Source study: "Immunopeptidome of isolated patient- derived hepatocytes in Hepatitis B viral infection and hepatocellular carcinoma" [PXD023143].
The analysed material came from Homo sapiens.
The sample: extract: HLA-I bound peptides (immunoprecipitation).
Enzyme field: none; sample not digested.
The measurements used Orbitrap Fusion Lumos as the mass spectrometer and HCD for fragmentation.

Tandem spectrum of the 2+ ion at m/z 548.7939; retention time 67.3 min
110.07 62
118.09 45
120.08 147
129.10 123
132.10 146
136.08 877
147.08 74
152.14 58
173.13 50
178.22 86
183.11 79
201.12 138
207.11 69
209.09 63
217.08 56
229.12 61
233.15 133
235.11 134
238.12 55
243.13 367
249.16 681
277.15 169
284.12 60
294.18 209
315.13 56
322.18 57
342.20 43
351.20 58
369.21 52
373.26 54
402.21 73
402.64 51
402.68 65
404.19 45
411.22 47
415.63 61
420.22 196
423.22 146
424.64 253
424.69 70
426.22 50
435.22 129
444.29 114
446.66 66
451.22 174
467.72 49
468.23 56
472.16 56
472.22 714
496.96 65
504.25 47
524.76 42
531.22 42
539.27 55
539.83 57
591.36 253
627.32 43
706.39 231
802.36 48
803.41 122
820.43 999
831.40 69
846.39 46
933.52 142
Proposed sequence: YLNDFARVV [99%]
Chemical formula: C51H77N13O14
Calculated monoisotopic mass: 1095.5713 Da
Mass error: +1.8 ppm
Intensity explained: 44%
Backbone bonds with an ion: 7 of 8
Organism: Homo sapiens
Observed mass: 1095.573 Da
Peak identities: y1 (118.09) | immonium F (120.08) | immonium Y (136.08) | a2 (249.16) | b2 (277.15) | y3 (373.26) | y7-NH3^2 (402.21) | y4 (444.29) | y5 (591.36) | y6 (706.39) | y7-NH3 (803.41) | y7 (820.43) | y8 (933.52)